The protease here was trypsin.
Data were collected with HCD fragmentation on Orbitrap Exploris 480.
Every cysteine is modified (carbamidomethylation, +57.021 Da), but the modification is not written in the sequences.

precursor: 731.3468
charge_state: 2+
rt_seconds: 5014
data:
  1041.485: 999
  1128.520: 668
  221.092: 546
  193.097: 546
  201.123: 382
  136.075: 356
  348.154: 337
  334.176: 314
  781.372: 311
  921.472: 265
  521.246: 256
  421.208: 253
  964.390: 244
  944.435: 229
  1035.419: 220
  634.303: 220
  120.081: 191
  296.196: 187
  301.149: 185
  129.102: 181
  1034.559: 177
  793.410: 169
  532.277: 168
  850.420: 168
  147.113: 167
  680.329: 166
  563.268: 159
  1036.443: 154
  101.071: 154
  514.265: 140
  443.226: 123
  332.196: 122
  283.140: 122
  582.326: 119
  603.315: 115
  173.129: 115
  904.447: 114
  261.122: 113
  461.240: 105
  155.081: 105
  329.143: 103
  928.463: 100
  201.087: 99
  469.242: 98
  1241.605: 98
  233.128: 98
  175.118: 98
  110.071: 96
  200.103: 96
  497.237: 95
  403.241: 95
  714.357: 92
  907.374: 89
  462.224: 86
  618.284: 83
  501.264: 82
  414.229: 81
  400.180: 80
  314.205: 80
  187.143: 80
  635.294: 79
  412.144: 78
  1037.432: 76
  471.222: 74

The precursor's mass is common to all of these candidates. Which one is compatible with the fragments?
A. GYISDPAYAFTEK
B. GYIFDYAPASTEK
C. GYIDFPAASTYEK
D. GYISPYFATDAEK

Answer: D
Number of matched b and y ions: 8 for A, 5 for B, 5 for C and 13 for D.

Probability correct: 99%
Annotation:
ion	m/z
y9	1041.49
y10	1128.52
b2	221.09
a2	193.10
int(IS)	201.12
immonium Y	136.08
int(SPY)	348.15
b3	334.18
y7	781.37
y9(2+)	521.25
b4	421.21
y8	944.44
y6	634.30
immonium F	120.08
y1-18	129.10
y1	147.11
y5	563.27
int(IS-28)	173.13
int(PY)	261.12
int(YISP)	461.24
int(AE)	201.09
y11	1241.61
int(PY-28)	233.13
y4	462.22
Likely interfering peptide: GAGNEIQLTDGM[+15.9949]LK [z=2] - y6 680.33, y7 793.41, y8 921.47, y9 1034.56